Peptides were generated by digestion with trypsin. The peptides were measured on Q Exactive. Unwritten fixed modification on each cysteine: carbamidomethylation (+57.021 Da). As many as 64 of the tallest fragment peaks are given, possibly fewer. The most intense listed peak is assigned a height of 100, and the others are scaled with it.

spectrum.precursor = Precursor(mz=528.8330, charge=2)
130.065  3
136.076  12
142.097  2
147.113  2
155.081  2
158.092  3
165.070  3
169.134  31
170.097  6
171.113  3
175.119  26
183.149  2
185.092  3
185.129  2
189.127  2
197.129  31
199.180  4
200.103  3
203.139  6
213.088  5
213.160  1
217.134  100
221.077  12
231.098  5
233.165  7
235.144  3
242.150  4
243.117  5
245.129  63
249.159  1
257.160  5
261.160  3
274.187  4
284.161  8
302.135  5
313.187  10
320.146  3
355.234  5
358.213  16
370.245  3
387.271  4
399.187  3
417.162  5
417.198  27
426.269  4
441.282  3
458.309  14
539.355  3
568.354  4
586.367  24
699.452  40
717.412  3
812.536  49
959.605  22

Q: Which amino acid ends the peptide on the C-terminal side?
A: Arginine (R).

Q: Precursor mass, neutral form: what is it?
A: Result 1055.651 Da; calc: (m/z − 1.00728) × 2.

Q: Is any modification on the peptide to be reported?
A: No reportable modification.

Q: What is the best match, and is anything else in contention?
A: PFLLQALVR
Confidence: very high, 99%
Alternative assignments: none in contention

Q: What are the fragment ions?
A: y1-NH3 = 158.092; y1 = 175.119; internal AL = 185.129; internal QA = 200.103; internal LV = 213.160; a2 = 217.134; internal FL-CO = 233.165; internal LQ = 242.150; b2 = 245.129; y2-NH3 = 257.160; internal FL = 261.160; y2 = 274.187; internal LQA = 313.187; internal LLQ = 355.234; b3 = 358.213; y3-NH3 = 370.245; y3 = 387.271; internal LLQA = 426.269; y4-NH3 = 441.282; y4 = 458.309; y5 = 586.367; y6 = 699.452; y7 = 812.536; y8 = 959.605

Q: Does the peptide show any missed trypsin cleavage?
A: Zero.

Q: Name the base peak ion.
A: That's a2 at m/z 217.134, in other words the first 2 residues (PF), charge 1+, minus CO.

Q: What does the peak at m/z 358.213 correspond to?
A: mz=358.213; ion=b3; description=the first 3 residues (PFL), charge 1+